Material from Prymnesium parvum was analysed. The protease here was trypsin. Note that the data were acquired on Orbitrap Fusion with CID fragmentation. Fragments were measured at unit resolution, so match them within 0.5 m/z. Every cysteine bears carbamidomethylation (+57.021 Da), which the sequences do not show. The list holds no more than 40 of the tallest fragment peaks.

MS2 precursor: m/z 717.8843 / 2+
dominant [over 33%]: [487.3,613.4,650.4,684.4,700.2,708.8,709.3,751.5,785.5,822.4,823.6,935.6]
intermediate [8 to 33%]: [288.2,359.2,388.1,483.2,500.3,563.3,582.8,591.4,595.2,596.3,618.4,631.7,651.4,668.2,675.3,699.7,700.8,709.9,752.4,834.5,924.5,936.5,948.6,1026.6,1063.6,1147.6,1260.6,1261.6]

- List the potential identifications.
  ATAQQLATYQALR - 0.99

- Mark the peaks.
  288.2 (y2) | 359.2 (y3) | 483.2 (b5-NH3) | 487.3 (y4) | 500.3 (b5) | 613.4 (b6) | 650.4 (y5) | 651.4 (y5 iso1) | 684.4 (b7) | 708.8 (precursor-H2O++) | 751.5 (y6) | 752.4 (y6 iso1) | 785.5 (b8) | 822.4 (y7) | 823.6 (y7 iso1) | 935.6 (y8) | 936.5 (y8 iso1) | 948.6 (b9) | 1063.6 (y9) | 1147.6 (b11) | 1260.6 (b12) | 1261.6 (b12 iso1)

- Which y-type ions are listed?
  y2, y3, y4, y5, y6, y7, y8 and y9.

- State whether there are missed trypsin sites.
  No site was missed.

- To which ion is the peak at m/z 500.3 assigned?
  Peak at m/z 500.3, assigned b5: the first 5 residues (ATAQQ), charge 1+.